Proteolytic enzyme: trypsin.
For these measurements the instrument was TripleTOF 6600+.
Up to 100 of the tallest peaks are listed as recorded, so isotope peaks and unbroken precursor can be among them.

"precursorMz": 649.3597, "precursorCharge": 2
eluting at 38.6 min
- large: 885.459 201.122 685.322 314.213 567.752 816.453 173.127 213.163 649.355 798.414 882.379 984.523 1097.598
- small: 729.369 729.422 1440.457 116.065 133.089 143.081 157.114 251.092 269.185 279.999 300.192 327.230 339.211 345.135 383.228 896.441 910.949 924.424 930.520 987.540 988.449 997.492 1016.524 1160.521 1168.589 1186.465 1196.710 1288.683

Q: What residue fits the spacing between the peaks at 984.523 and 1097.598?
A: The peaks are 113.075 apart, matching leucine or isoleucine (L/I) with residue mass 113.084.

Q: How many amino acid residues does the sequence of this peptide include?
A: 11 residues.

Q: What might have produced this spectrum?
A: SLLVSLDTFFR (prob. 0.99)

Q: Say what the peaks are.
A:
y7	885.459
b2	201.122
y5	685.322
b3	314.213
a2	173.127
y6	798.414
y8	984.523
y9	1097.598
internal LVS	300.192

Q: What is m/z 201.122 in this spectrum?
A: The peak at m/z 201.122 is b2: the first 2 residues (SL), charge 1+.

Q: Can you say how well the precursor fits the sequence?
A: From the calculated m/z, 649.3612, an error of -2.3 ppm follows.

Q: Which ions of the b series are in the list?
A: b2 and b3.

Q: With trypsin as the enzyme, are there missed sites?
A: Zero.